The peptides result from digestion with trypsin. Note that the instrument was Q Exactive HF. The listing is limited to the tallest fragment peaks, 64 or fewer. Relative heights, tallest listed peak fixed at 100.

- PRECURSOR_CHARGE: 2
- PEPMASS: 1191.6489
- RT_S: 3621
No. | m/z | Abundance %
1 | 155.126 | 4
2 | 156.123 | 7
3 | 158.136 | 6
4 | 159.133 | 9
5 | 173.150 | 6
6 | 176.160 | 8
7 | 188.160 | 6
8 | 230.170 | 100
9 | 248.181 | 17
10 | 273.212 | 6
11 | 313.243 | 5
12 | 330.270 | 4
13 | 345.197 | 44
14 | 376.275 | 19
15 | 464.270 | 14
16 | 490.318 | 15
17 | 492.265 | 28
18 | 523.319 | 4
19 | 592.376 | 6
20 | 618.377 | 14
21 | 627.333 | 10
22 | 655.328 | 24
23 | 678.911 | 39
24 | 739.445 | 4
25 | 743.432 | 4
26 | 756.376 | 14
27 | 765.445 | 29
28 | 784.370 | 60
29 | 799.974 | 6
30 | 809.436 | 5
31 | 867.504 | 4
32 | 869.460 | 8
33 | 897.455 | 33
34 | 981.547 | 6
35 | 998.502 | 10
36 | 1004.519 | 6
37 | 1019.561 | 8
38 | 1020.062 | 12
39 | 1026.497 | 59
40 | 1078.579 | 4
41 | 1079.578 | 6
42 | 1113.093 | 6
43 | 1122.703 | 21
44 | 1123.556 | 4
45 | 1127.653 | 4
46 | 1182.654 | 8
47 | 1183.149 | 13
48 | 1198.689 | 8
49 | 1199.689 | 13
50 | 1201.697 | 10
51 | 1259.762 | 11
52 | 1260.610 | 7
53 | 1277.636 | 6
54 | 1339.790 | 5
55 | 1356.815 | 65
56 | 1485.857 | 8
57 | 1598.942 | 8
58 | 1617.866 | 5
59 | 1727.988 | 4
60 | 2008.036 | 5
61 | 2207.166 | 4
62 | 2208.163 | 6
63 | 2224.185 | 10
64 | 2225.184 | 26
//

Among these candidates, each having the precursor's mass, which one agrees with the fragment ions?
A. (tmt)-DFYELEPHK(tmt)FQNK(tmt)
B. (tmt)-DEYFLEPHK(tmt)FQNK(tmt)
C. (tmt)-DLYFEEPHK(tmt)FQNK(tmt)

A
The counts of b and y ions that match are 24 for A, 21 for B and 18 for C.

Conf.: 99%
Marked peaks:
  230.170 tag ion
  345.197 b1
  376.275 y1
  464.270 a2
  490.318 y2
  492.265 b2
  592.376 int. PHK(tmt)
  618.377 y3
  627.333 a3
  655.328 b3
  678.911 y7²⁺
  739.445 int. PHK(tmt)F
  743.432 y8²⁺
  756.376 a4
  765.445 y4
  784.370 b4
  799.974 y9²⁺
  809.436 b9²⁺
  867.504 int. PHK(tmt)FQ
  869.460 a5
  897.455 b5
  981.547 int. PHK(tmt)FQN
  998.502 a6
  1019.561 y12²⁺
  1020.062 y12²⁺+i
  1026.497 b6
  1122.703 y5
  1123.556 b7
  1182.654 precursor-H2O²⁺
  1183.149 precursor-NH3²⁺
  1259.762 y6
  1260.610 b8
  1339.790 y7-NH3
  1356.815 y7
  1485.857 y8
  1598.942 y9
  1617.866 b9
  1727.988 y10